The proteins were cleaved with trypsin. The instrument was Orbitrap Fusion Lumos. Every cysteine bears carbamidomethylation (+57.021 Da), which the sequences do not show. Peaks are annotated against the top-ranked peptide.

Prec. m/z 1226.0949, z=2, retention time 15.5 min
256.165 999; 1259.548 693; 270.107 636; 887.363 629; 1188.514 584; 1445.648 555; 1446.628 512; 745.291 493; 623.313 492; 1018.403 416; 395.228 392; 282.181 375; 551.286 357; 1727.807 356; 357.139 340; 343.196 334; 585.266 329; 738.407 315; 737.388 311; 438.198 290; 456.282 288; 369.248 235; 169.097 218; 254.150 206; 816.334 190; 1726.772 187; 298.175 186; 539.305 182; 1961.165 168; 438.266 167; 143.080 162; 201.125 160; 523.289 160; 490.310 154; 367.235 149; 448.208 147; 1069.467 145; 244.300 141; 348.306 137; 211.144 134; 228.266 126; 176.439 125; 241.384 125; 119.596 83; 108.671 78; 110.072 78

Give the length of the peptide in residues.
24 residues.

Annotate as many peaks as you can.
* 110.072 = H immonium
* 143.080 = b(2)
* 169.097 = int. PA
* 201.125 = int. LS
* 256.165 = b(3)
* 270.107 = int. PGD
* 282.181 = int. PAI
* 298.175 = int. LSP
* 357.139 = int. SPGD
* 369.248 = b(4)
* 438.198 = int. PGDPA
* 438.266 = b(5)-H2O
* 448.208 = y(4)
* 456.282 = b(5)
* 585.266 = y(5)
* 745.291 = y(6)
* 816.334 = y(7)
* 887.363 = y(8)
* 1018.403 = y(9)
* 1188.514 = y(11)
* 1259.548 = y(12)
* 1445.648 = y(13)
* 1726.772 = y(16)

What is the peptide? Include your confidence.
AALLSPGDPAIWAGLMAACHADDK
Confidence: firm, 99%

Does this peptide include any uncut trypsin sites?
Count: 0.

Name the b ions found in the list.
b2, b3, b4 and b5.